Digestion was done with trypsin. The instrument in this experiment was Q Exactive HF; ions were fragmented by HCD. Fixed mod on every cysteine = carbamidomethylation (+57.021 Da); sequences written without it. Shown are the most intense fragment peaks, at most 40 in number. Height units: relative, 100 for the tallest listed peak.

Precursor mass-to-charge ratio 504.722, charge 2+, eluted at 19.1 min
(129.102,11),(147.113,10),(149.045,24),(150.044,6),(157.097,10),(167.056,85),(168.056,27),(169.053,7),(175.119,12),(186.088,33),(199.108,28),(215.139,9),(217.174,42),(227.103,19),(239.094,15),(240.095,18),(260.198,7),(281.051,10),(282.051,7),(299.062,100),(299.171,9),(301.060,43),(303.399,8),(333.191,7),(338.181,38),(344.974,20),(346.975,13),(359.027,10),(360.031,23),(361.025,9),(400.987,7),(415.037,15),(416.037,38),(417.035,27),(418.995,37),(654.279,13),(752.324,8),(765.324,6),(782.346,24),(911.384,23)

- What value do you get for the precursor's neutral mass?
  It comes to 1007.429 Da, via (m/z − 1.00728) × 2.

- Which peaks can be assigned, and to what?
  y1+ 175.119; a2+ 199.108; b2+ 227.103; y2+ 338.181; y5+ 654.279; y6-NH3+ 765.324; y6+ 782.346; y7+ 911.384

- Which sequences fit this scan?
  PEQSNDYR
Assignment confidence: firm, 99%
Runners-up: -

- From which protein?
  GTP-binding protein Di-Ras2 (DIRAS2, Q96HU8), residues 2 to 9 (not unique: other genes encoding it, 1).

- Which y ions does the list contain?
  y1, y2, y5, y6 and y7.

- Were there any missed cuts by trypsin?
  No.

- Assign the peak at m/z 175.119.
  The peak at m/z 175.119 comes from y1+, that is, the last residue (R), charge 1+.